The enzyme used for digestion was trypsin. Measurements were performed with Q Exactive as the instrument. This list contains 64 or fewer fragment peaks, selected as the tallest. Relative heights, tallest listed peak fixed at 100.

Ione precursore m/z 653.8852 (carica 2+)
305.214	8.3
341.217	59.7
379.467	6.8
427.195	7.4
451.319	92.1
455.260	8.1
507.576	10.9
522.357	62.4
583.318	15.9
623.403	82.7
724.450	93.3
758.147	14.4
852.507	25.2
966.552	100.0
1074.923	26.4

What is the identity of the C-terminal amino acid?
Lysine, i.e. K.

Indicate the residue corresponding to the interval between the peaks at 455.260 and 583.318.
The separation is 128.058, consistent with glutamine (Q) at residue mass 128.059.

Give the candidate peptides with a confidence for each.
#1 NLINQTTAK(tmtpro) (confidence 0.99)

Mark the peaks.
451.319 y1, 522.357 y2, 623.403 y3, 724.450 y4, 852.507 y5, 966.552 y6, 341.217 b3, 455.260 b4, 583.318 b5, 305.214 tag ion

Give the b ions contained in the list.
b3, b4 and b5.